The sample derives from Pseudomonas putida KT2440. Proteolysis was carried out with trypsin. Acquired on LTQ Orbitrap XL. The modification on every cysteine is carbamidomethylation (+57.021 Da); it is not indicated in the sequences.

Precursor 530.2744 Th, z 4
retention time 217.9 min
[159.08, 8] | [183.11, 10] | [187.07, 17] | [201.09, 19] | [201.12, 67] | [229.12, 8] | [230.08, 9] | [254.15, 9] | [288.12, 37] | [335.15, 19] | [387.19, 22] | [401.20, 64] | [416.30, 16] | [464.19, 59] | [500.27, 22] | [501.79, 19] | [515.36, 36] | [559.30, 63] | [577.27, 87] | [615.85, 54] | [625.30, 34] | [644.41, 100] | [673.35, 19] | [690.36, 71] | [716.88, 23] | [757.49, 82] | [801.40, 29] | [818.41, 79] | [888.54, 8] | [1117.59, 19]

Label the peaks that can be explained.
| m/z | ion |
|---|---|
| 416.30 | y3 |
| 515.36 | y4 |
| 644.41 | y5 |
| 757.49 | y6 |
| 501.79 | y8 2+ |
| 1117.59 | y9 |
| 559.30 | y9 2+ |
| 615.85 | y10 2+ |
| 716.88 | y12 2+ |
| 201.12 | b2 |
| 401.20 | b4 |
| 500.27 | b5 |
| 801.40 | y14-NH3 2+ |
| 183.11 | b2-H2O |
| 254.15 | b3-H2O |
| 159.08 | int. SA |
| 187.07 | int. AD |
| 201.09 | int. AE |
| 229.12 | int. EV |
| 230.08 | int. DN |
| 288.12 | int. SAE |
| 387.19 | int. SAEV |

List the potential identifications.
LSAEVADSDLDNMLEVLRK, almost certain

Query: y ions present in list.
y3, y4, y5, y6, y8, y9, y10 and y12.